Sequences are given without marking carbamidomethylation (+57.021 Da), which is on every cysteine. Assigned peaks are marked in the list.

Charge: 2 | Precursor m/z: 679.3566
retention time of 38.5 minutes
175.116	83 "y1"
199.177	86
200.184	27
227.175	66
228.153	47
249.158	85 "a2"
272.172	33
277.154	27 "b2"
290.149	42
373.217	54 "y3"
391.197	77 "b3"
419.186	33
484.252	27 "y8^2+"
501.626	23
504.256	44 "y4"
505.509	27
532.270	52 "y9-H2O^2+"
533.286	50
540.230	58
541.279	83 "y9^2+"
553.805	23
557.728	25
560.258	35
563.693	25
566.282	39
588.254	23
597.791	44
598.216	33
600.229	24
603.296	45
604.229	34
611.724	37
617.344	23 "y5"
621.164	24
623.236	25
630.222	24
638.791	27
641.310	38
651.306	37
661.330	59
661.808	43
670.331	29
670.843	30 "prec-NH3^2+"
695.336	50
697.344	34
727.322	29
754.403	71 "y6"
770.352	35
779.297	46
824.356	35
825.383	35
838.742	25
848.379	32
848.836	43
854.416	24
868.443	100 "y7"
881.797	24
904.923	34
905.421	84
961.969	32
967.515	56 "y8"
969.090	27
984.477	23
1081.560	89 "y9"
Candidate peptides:
1. YINVNHLMPTR (prob. 0.99)
Chemical formula: C60H96N18O16S | Monoisotopic mass: 1356.6972 Da | Mass error: +1.0 ppm | Cleavages seen: 8 of 10 | Organism: Toxoplasma gondii | Precursor neutral mass: 1356.699 Da

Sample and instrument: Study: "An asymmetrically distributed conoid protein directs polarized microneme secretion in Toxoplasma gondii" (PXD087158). Origin (species): Toxoplasma gondii ME49. Proximity-labelling proteomics in Toxoplasma gondii to map protein neighbourhoods of the inner conoid. CF5-TurboID samples were compared with cytosolic TurboID controls, and N- and C-terminal ICAT TurboID fusions were compared with matching controls, with two to three biological replicates each. Sample conditions: extract: streptavidin enrichment of biotinylated proteins, in-gel tryptic digest. The digest was prepared with trypsin.